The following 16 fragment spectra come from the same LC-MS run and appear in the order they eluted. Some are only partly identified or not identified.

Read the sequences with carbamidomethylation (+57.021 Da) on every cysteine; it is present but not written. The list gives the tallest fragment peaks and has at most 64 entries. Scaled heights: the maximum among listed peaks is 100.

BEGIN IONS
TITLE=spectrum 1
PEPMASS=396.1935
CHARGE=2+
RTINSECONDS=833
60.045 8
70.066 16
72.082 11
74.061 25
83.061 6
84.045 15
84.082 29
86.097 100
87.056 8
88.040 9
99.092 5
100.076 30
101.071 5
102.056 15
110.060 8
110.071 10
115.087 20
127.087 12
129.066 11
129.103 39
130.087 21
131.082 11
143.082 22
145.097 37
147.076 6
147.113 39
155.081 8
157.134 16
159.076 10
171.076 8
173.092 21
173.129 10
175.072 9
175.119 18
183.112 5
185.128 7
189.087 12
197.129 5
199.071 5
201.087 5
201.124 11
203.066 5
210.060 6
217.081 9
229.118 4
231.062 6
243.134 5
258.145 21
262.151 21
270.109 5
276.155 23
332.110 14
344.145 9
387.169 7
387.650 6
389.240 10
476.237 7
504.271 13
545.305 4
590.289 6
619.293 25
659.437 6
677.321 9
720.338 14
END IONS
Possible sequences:
* ATDDLEK: 98%
Protein's organism: Caenorhabditis elegans
Precursor neutral mass: 790.372 Da
Order not fixed by the main ion series: none
Marked peaks: 86.10: immonium L/I; 129.10: y1-H2O; 147.11: y1; 145.10: a2; 84.08: immonium K-NH3; 619.29: y5; 74.06: immonium T; 276.16: y2; 130.09: y1-NH3; 173.09: b2; 258.15: y2-H2O; 84.05: immonium E-H2O; 102.06: immonium E; 720.34: y6; 332.11: int(TDD); 504.27: y4; 389.24: y3; 88.04: immonium D; 344.15: int(DDL); 155.08: b2-H2O; 270.11: b3-H2O

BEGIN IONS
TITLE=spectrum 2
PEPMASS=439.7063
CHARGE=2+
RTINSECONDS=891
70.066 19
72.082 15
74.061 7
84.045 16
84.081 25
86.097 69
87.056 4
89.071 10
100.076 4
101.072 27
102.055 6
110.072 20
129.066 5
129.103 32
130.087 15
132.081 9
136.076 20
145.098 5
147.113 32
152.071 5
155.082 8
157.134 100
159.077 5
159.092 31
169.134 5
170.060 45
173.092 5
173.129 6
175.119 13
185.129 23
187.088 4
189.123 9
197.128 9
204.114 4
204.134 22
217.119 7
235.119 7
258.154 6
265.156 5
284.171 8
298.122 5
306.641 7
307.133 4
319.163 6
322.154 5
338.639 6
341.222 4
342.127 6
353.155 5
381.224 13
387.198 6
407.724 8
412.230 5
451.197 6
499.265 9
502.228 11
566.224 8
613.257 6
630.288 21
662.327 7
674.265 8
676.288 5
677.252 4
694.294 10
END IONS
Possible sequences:
* ALQDEM(ox)R: 85%
Protein's organism: Caenorhabditis elegans
Precursor neutral mass: 877.398 Da
Order not fixed by the main ion series: A1-L2
Marked peaks: 157.13: a2; 86.10: immonium L/I; 101.07: immonium Q; 185.13: b2; 630.29: y5-CH4SO; 84.05: immonium E-H2O; 175.12: y1; 502.23: y4-CH4SO; 566.22: y4; 338.64: y5-H2O++; 102.06: immonium E; 258.15: y2-CH4SO; 451.20: y3; 387.20: y3-CH4SO; 322.15: y2; 677.25: y5-NH3

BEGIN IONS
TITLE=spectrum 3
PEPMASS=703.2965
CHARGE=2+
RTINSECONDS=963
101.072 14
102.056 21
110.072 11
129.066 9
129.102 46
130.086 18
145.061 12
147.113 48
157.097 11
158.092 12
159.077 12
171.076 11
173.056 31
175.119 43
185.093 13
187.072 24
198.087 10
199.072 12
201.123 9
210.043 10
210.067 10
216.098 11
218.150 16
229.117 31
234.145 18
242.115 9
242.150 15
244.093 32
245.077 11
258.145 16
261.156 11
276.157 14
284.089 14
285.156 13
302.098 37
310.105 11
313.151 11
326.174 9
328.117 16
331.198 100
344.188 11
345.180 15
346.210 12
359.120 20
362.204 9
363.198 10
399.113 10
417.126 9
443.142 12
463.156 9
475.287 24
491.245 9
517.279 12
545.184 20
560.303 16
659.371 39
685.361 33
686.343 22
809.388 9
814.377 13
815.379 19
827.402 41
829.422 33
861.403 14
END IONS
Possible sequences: no peptide assigned
Precursor neutral mass: 1404.578 Da

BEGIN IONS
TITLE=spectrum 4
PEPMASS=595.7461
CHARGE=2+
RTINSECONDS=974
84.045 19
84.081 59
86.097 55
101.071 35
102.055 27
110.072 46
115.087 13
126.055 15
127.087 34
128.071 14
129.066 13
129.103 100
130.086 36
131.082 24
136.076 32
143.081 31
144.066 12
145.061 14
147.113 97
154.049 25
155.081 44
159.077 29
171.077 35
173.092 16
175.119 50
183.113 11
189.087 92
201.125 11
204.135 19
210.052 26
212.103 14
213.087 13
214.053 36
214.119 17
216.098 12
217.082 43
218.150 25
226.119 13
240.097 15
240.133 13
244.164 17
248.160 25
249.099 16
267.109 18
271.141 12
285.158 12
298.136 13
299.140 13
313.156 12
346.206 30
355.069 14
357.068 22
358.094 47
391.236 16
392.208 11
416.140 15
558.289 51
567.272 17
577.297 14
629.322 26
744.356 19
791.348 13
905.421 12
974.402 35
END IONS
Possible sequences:
* SEDDDAPDGAAK: 95%
Protein's organism: Caenorhabditis elegans
Precursor neutral mass: 1189.478 Da
Order not fixed by the main ion series: S1-E2, P7-D8, G9-A10
Marked peaks: 129.10: y1-H2O; 147.11: y1; 189.09: a2; 84.08: immonium K-NH3; 558.29: y6; 217.08: b2; 130.09: y1-NH3; 974.40: y10; 346.21: y4; 102.06: immonium E; 629.32: y7; 218.15: y2; 84.05: immonium E-H2O; 744.36: y8; 201.13: y2-NH3

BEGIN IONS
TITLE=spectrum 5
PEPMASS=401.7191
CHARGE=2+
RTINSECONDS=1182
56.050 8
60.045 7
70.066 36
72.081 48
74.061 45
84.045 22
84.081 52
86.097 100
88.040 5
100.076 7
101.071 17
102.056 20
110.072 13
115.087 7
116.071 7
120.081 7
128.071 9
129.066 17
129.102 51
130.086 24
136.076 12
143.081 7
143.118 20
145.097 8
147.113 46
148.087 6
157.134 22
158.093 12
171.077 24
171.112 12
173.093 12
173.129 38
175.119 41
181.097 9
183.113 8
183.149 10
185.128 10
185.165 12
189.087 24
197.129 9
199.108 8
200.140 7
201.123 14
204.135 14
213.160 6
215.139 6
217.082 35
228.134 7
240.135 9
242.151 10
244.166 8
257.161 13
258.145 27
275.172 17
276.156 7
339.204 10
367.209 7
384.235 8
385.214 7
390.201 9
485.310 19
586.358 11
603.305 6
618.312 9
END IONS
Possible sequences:
* VLADEAGK: 50%
Precursor neutral mass: 801.424 Da
Marked peaks: 86.10: immonium L/I; 84.08: immonium K-NH3; 129.10: y1-H2O; 72.08: immonium V; 147.11: y1; 258.15: y3-NH3; 130.09: y1-NH3; 84.05: immonium E-H2O; 102.06: immonium E; 275.17: y3; 204.14: y2; 257.16: y3-H2O; 185.17: a2; 213.16: b2; 88.04: immonium D

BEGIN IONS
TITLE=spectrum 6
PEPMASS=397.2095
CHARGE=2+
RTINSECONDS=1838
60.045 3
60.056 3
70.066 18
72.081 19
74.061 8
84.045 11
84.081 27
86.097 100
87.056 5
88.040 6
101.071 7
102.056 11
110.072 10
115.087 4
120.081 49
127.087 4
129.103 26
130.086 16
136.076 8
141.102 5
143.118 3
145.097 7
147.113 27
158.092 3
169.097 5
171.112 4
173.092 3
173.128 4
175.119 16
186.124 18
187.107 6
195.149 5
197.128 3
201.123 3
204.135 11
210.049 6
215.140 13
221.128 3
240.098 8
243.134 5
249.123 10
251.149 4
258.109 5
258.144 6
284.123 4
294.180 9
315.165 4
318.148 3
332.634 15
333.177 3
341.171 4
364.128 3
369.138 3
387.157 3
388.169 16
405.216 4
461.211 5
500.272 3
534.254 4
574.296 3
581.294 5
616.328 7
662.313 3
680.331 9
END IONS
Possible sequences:
* LGM(ox)LTDK: 45%
Precursor neutral mass: 792.404 Da
Marked peaks: 86.10: immonium L/I; 84.08: immonium K-NH3; 147.11: y1; 129.10: y1-H2O; 130.09: y1-NH3; 680.33: y6; 74.06: immonium T; 616.33: y6-CH4SO; 88.04: immonium D; 171.11: b2; 318.15: b3; 662.31: y6-H2O; 143.12: a2

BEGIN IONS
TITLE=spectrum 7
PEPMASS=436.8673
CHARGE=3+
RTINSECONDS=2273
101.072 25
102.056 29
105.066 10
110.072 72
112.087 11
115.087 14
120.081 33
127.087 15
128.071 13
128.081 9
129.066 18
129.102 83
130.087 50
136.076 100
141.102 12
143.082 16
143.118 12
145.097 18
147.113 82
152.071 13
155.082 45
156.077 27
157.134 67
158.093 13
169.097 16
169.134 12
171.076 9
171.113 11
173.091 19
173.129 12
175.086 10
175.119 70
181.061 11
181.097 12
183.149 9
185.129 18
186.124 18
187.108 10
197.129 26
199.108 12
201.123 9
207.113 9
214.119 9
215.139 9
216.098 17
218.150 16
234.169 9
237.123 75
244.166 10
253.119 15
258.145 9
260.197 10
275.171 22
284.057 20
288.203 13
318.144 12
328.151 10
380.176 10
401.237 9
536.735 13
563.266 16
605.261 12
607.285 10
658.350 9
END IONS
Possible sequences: none found
Precursor neutral mass: 1307.580 Da

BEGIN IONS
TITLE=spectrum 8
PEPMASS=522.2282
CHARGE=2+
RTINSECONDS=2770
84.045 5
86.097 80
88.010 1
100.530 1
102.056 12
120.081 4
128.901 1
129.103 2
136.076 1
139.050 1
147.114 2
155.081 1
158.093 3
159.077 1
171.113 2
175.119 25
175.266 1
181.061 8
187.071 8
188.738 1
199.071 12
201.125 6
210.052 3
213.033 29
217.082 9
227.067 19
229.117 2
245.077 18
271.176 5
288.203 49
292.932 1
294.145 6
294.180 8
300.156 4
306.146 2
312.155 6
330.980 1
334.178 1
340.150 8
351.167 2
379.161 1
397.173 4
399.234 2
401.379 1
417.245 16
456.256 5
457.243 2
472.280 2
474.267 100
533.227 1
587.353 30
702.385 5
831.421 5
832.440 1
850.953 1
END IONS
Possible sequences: unidentified
Precursor neutral mass: 1042.442 Da

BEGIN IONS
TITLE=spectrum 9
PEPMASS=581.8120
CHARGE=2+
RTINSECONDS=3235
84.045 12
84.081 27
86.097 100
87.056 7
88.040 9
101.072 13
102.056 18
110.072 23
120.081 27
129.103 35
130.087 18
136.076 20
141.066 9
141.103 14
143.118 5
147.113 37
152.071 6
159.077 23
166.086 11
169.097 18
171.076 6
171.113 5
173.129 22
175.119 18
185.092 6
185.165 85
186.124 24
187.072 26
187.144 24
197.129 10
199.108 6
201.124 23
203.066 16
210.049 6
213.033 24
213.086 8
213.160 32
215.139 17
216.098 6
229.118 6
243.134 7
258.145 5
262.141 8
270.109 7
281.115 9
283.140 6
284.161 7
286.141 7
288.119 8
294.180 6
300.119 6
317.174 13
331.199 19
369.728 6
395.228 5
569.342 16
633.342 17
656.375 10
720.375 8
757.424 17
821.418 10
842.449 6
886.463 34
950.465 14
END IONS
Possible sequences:
* VIETSPTIM(ox)R: 80%
Precursor neutral mass: 1161.609 Da
Marked peaks: 86.10: immonium L/I; 185.17: a2; 886.46: y8-CH4SO; 213.16: b2; 102.06: immonium E; 175.12: y1; 633.34: y5; 757.42: y7-CH4SO; 569.34: y5-CH4SO; 950.47: y8; 317.17: y5++; 84.05: immonium E-H2O; 821.42: y7; 656.38: y6-CH4SO; 720.38: y6; 286.14: int(TSP)

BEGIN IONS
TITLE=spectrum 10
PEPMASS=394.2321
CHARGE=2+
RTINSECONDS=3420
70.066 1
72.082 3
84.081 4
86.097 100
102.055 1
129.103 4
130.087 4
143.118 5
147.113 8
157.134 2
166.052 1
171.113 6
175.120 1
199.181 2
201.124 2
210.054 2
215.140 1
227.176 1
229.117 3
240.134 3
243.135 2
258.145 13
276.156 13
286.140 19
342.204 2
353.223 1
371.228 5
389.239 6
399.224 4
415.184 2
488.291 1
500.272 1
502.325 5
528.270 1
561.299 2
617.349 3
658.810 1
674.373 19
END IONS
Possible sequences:
* LGDLIEK: 95%
Protein's organism: Caenorhabditis elegans
Precursor neutral mass: 786.450 Da
Order not fixed by the main ion series: none
Marked peaks: 86.10: immonium L/I; 674.37: y6; 286.14: b3; 258.15: a3; 276.16: y2; 147.11: y1; 171.11: b2; 389.24: y3; 502.33: y4; 371.23: y3-H2O; 143.12: a2; 129.10: y1-H2O; 130.09: y1-NH3; 399.22: b4; 84.08: immonium K-NH3; 617.35: y5; 229.12: int(DL); 199.18: int(LI-CO); 342.20: int(DLI); 201.12: int(DL-CO); 243.14: int(IE); 227.18: int(LI); 102.06: immonium E; 215.14: int(IE-CO)

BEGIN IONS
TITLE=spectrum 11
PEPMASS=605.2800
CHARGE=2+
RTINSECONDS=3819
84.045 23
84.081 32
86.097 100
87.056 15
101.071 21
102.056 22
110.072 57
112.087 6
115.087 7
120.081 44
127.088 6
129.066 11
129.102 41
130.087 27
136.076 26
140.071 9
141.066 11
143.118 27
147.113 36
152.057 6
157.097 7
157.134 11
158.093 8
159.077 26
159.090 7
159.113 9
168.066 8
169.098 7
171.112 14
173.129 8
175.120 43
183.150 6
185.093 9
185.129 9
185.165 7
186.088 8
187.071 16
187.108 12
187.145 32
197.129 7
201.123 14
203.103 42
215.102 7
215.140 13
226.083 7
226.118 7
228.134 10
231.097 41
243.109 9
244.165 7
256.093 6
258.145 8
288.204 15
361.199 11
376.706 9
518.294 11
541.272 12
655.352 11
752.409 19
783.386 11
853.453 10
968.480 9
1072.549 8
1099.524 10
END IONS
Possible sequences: unassigned
Precursor neutral mass: 1208.545 Da

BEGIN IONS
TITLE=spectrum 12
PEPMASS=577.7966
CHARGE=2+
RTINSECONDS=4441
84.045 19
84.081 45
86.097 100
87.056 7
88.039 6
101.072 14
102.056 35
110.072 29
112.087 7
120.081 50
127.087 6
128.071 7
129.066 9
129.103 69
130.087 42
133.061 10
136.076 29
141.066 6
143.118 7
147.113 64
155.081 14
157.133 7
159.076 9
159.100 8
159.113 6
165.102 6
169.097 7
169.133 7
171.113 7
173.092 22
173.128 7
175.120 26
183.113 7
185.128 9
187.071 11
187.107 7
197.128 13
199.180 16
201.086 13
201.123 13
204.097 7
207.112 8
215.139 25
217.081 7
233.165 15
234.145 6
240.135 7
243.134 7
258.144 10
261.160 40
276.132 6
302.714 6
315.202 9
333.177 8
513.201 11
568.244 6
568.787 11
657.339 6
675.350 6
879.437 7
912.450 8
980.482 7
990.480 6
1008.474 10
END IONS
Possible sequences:
* ELFREFGEK: 65%
Precursor neutral mass: 1153.579 Da
Marked peaks: 86.10: immonium L/I; 129.10: y1-H2O; 147.11: y1; 120.08: immonium F; 84.08: immonium K-NH3; 130.09: y1-NH3; 102.06: a1; 215.14: a2; 84.05: immonium E-H2O; 568.79: precursor-H2O++; 1008.47: b8; 258.14: y2-H2O; 912.45: y7; 333.18: y3; 243.13: b2; 879.44: b7; 980.48: a8; 112.09: immonium R-NH3; 657.34: b5-H2O; 675.35: b5; 990.48: b8-H2O

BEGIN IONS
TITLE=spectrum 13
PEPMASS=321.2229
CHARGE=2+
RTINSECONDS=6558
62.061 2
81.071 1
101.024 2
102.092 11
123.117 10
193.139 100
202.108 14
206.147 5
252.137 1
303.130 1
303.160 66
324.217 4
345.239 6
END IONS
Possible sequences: none found
Precursor neutral mass: 640.431 Da

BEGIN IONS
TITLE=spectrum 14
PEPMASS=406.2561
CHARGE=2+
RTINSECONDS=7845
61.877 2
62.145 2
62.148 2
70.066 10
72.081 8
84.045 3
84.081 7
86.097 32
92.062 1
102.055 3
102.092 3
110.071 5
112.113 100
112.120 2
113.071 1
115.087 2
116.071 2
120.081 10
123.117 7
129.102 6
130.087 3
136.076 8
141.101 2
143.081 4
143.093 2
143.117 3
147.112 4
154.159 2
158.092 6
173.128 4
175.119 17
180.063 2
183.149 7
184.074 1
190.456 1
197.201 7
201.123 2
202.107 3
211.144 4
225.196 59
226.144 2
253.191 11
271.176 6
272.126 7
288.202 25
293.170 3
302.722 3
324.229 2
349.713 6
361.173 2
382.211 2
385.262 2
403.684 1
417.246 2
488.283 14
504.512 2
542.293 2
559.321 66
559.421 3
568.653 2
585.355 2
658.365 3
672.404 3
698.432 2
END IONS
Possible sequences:
* LPLEALR: 35%
* IPLEALR: 35%
Precursor neutral mass: 810.498 Da
Marked peaks, assuming the first: 86.10: immonium L/I; 288.20: y2; 175.12: y1; 488.28: y4; 70.07: immonium P; 183.15: a2; 271.18: y2-NH3; 158.09: y1-NH3; 349.71: y6++; 211.14: b2; 102.06: immonium E; 84.05: immonium E-H2O; 324.23: b3

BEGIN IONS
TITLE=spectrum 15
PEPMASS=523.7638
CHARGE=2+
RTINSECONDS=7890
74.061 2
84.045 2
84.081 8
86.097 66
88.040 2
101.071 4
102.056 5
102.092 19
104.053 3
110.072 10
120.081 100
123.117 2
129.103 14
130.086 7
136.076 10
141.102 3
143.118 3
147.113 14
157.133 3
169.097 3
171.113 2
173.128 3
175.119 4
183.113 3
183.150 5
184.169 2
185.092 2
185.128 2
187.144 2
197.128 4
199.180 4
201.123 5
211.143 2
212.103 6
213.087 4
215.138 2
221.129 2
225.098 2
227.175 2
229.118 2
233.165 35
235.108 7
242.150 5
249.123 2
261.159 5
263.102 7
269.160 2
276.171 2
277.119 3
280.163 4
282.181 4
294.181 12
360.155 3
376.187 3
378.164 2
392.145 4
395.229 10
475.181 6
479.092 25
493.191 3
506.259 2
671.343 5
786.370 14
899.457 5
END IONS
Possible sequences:
* FLDFETFK: 90%
Protein's organism: Caenorhabditis elegans
Precursor neutral mass: 1045.513 Da
Order not fixed by the main ion series: F4-E5
Marked peaks: 120.08: immonium F; 86.10: immonium L/I; 233.17: a2; 786.37: y6; 147.11: y1; 129.10: y1-H2O; 294.18: y2; 395.23: y3; 84.08: immonium K-NH3; 130.09: y1-NH3; 263.10: int(DF); 235.11: int(DF-CO); 201.12: int(LD-CO); 102.06: immonium E; 671.34: y5; 261.16: b2; 899.46: y7; 392.15: int(DFE); 493.19: int(DFET); 376.19: b3; 277.12: int(FE); 360.16: int(FET-H2O); 84.05: immonium E-H2O; 378.16: int(FET); 229.12: int(LD); 74.06: immonium T; 221.13: int(TF-CO); 249.12: int(TF); 276.17: y2-H2O; 506.26: y4-H2O; 88.04: immonium D

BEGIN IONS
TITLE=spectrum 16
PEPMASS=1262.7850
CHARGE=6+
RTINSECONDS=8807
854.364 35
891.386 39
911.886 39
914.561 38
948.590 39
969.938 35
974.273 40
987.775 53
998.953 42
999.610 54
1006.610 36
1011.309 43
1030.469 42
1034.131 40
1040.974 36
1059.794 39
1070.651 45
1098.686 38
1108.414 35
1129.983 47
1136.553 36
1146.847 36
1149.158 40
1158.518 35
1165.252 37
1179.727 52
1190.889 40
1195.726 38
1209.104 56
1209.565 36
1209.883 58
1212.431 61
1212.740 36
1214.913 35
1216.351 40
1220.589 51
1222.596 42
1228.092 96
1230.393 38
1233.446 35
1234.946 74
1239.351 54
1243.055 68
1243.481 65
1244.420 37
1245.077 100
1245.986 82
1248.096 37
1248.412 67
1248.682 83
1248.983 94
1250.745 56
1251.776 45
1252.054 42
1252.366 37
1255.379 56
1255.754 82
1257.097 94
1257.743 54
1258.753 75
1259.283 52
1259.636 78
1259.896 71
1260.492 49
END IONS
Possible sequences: not identified
Precursor neutral mass: 7570.666 Da

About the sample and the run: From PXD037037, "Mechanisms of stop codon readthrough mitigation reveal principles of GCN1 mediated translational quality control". The study's record names Caenorhabditis elegans and Homo sapiens. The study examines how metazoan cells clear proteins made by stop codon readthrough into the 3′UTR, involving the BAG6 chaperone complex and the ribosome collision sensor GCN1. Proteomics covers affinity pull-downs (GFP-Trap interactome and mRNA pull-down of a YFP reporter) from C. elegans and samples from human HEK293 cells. The peptides result from digestion with trypsin. The mass spectrometer used was Q Exactive HF, with HCD as the fragmentation method.